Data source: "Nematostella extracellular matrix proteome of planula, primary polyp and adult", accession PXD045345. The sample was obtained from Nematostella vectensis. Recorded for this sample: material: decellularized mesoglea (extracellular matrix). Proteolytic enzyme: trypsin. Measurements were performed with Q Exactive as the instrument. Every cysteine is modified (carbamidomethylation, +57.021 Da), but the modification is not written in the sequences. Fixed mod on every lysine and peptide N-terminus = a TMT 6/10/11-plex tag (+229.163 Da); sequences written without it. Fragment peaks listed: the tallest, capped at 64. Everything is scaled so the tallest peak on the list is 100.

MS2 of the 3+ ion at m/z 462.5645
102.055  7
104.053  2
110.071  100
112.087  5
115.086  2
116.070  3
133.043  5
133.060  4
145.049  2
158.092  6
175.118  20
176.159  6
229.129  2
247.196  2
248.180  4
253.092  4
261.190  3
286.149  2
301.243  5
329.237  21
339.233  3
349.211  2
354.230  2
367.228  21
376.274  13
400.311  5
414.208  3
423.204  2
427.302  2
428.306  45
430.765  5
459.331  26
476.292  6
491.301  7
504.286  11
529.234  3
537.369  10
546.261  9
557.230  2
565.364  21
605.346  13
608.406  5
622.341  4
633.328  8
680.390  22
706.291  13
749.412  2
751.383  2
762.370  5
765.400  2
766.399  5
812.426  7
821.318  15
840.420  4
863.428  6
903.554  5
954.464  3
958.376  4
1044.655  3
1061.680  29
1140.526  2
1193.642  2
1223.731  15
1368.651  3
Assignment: VVHDCNEGAR
Estimated probability: 0.99
Other candidates: -
PTMs: only the fixed ones
Chemical formula: C53[13C]4H93N18[15N]O19S
Error: -0.3 ppm
Bond coverage: 8 of 9
Protein's organism: Nematostella vectensis
Measured neutral mass: 1384.672 Da
Order not shown by the fragments: E7-G8
Peak annotations: 175.118 [y1]; 546.261 [y5]; 706.291 [y6]; 821.318 [y7]; 958.376 [y8]; 329.237 [b1]; 428.306 [b2]; 565.364 [b3]; 680.390 [b4]; 840.420 [b5]; 954.464 [b6]; 1140.526 [b8]; 158.092 [y1-NH3]; 229.129 [y2-NH3]; 286.149 [y3-NH3]; 414.208 [y4-H2O]; 301.243 [a1]; 400.311 [a2]; 537.369 [a3]; 812.426 [a5]; 253.092 [internal-HD]; 102.055 [imm E]; 110.071 [imm H]; 112.087 [imm R-NH3]; 133.043 [imm C(cam)]